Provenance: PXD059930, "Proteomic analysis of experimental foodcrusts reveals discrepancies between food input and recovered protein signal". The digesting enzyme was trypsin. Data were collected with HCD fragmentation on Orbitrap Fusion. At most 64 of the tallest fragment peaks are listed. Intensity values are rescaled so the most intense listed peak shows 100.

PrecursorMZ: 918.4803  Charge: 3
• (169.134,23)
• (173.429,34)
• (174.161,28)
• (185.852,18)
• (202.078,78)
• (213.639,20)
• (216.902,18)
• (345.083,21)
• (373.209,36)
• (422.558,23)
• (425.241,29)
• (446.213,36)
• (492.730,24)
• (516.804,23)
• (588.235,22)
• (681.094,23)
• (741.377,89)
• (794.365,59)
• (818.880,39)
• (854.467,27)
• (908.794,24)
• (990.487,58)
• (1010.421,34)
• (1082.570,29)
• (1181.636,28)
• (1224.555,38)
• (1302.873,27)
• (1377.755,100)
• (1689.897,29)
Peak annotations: y3 +PEK 373.21, y7 741.38, y8 +L 854.47, y10 +EV 1082.57, y11 +V 1181.64, y13 +PV 1377.76, b8 794.37, b10 +PV 990.49, int PVVE 425.24
What it could be:
1. APQEEAPAPVVESAPVVEVLPEAAPEK (90%)
Theoretical neutral mass: 2752.4171 Da | Precursor error: +0.7 ppm | Explained intensity: 44% | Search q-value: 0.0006 | Protein: Reticulon (rtn4, A0A1S2WZW4) | Location: 124-150 | Species: Salmo salar | Stretches of unproven order: A1-A8, P9-V10, V11-A14, P15-V16, E18-V19, P21-A24, P25-K27